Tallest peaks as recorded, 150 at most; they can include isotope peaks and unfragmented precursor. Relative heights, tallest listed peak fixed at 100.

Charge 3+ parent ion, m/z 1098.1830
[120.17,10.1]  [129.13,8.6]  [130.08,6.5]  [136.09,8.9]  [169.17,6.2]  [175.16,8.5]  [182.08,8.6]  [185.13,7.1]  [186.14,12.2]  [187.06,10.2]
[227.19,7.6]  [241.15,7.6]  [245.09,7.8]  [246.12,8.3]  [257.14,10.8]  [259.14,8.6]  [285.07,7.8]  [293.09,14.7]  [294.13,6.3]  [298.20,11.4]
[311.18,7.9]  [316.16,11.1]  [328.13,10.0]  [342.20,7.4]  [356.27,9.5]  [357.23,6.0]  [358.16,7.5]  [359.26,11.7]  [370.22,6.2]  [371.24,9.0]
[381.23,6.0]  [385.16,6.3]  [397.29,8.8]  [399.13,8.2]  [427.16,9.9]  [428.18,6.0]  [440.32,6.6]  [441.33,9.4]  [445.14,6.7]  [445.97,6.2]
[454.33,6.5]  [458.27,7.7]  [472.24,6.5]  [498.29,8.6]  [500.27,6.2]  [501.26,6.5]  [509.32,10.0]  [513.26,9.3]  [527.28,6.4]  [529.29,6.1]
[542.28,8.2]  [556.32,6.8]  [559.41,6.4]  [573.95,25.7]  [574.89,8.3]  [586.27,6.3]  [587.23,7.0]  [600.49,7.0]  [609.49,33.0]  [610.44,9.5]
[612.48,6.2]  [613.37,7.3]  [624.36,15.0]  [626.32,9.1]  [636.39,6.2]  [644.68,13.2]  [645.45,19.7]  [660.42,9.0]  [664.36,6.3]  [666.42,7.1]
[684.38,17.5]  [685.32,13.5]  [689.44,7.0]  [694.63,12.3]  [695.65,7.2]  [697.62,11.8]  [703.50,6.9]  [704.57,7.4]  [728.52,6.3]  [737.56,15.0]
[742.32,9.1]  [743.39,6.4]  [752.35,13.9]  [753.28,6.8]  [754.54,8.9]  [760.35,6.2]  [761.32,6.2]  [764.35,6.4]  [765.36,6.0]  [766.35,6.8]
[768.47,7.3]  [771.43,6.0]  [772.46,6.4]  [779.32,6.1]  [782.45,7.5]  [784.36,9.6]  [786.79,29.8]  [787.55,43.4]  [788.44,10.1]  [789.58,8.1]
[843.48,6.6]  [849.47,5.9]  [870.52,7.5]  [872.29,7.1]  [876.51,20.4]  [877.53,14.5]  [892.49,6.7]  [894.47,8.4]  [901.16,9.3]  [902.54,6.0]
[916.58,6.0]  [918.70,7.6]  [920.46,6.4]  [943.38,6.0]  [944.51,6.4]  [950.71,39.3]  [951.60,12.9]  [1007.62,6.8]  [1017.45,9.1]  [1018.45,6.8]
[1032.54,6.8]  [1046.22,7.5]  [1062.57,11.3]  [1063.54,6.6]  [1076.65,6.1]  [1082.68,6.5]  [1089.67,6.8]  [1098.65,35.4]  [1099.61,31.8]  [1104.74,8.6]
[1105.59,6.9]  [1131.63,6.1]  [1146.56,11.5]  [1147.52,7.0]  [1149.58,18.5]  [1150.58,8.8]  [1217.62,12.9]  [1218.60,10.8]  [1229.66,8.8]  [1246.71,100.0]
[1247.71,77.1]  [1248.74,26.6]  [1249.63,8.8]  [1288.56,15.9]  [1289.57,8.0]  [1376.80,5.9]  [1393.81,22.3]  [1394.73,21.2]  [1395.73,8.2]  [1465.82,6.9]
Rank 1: VPEATQDEM(+15.99)EAAVNAAANAFPSWSETSILAR - 98%
Elemental formula: C141H218N38O51S | Calculated monoisotopic mass: 3291.5354 Da | Bonds covered: 19 of 30 | From protein: methylmalonate-semialdehyde dehydrogenase (CoA acylating) (A0A913X591) | Organism: Exaiptasia diaphana
Fragment ions: {"120.17": "immonium F", "169.17": "a2", "175.16": "y1", "246.12": "y2", "298.20": "a3", "342.20": "y3-NH3", "359.26": "y3", "397.29": "b4", "454.33": "y4-H2O", "498.29": "b5", "559.41": "y5", "609.49": "b11++", "626.32": "b6", "660.42": "y6", "697.62": "y12++", "771.43": "y7-H2O", "772.46": "y7-NH3", "786.79": "b15++", "870.52": "b8", "876.51": "y8", "877.53": "y8 13C", "950.71": "b19++", "1017.45": "b9", "1018.45": "b9 13C", "1062.57": "y9", "1131.63": "y10-H2O", "1146.56": "b10", "1147.52": "b10 13C", "1149.58": "y10", "1150.58": "y10 13C", "1217.62": "b11", "1218.60": "b11 13C", "1229.66": "y11-NH3", "1246.71": "y11", "1247.71": "y11 13C", "1288.56": "b12", "1289.57": "b12 13C", "1393.81": "y12", "1394.73": "y12 13C"}

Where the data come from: The sample comes from Exaiptasia diaphana. Recorded for this sample: material: host tissue fraction (symbionts removed). Digestion: trypsin. Acquisition details: instrument Orbitrap Fusion Lumos, fragmentation HCD. Expect fragment mass errors of up to 0.5 m/z.